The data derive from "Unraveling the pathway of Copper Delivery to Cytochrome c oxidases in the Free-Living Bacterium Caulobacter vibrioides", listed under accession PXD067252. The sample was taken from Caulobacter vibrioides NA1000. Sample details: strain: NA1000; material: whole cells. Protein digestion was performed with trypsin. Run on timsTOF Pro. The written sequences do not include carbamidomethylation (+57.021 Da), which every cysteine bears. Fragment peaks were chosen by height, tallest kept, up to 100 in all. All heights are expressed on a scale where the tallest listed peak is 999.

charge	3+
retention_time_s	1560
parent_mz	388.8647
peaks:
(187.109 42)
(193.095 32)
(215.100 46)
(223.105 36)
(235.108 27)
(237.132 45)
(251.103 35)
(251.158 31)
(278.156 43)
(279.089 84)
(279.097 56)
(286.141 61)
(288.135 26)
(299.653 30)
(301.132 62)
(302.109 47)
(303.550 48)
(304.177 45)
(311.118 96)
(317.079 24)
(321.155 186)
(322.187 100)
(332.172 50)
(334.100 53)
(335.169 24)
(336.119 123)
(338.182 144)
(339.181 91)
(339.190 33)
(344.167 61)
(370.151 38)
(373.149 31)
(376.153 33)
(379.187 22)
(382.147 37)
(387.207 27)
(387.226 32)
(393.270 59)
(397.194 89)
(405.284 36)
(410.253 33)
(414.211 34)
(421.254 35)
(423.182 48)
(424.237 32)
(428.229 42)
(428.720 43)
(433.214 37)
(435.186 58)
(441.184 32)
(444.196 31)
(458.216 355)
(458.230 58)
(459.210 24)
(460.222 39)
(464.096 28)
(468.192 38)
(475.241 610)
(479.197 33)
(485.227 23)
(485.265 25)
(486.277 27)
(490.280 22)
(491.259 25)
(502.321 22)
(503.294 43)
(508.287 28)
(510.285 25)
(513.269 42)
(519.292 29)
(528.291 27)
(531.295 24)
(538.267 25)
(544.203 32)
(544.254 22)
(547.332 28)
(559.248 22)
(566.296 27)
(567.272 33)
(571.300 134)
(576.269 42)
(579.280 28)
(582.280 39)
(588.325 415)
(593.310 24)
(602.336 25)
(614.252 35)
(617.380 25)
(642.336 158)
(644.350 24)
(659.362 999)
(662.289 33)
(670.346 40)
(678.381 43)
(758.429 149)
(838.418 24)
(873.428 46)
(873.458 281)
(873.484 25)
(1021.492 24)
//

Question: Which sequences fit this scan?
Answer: AGYDVAIHYR
How sure: 0.99

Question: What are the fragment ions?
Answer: 251.103 (int(YD-CO)) | 279.097 (int(YD)) | 286.141 (int(DVA)) | 301.132 (int(HY)) | 321.155 (y2-NH3) | 322.187 (int(AIH)) | 336.119 (int(GYD)) | 338.182 (y2) | 414.211 (int(IHY)) | 421.254 (int(VAIH)) | 428.229 (y7-H2O++) | 428.720 (y7-NH3++) | 435.186 (int(GYDV)) | 458.216 (y3-NH3) | 475.241 (y3) | 538.267 (y9-H2O++) | 559.248 (b6-H2O) | 571.300 (y4-NH3) | 588.325 (y4) | 642.336 (y5-NH3) | 659.362 (y5) | 758.429 (y6) | 873.458 (y7)

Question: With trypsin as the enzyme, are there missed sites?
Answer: None present.

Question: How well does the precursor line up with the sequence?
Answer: With a calculated m/z of 388.8647, the error comes to -0.1 ppm.

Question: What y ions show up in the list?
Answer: y2, y3, y4, y5, y6 and y7.